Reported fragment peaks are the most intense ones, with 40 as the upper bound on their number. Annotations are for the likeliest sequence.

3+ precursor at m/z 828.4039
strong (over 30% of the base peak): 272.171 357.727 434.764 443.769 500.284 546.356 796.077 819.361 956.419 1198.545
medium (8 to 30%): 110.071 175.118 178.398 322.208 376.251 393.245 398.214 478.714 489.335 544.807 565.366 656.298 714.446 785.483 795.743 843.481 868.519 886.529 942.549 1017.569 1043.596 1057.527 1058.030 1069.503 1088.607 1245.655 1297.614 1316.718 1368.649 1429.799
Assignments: 110.07: immonium H, 175.12: y1, 272.17: y2, 376.25: b1, 398.21: y4-H3PO4, 478.71: y8-H3PO4++, 489.34: b2, 546.36: b3, 656.30: y6-H3PO4, 714.45: b5, 785.48: b6, 795.74: precursor-H3PO4+++, 819.36: y7-H3PO4, 868.52: b7-H2O, 886.53: b7, 956.42: y8-H3PO4, 1017.57: b8, 1057.53: b18-H3PO4++, 1058.03: b18-H3PO4++ isotope, 1069.50: y9-H3PO4, 1088.61: b9, 1198.55: y10-H3PO4, 1297.61: y11-H3PO4, 1316.72: b11, 1368.65: y12-H3PO4, 1429.80: b12
Best match: [TMTpro]-ALGPAATMAVELHYEEGS[Phospho]PR
Estimated probability: 0.99
Modified residues: a TMTpro tag on the N-terminus and phosphorylation on S18
Monoisotopic mass: 2482.1888 Da
Precursor mass error: +0.4 ppm
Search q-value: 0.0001
Protein match: Phospholipid transfer protein C2CD2L (C2CD2L, O14523)
Organism: Homo sapiens

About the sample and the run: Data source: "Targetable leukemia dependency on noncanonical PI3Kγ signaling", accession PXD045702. The sample under study is from Homo sapiens. Experimental condition: extract: phosphopeptide enrichment (Fe-NTA). Proteins were cut into peptides with trypsin. Instrument: Orbitrap Fusion Lumos, HCD.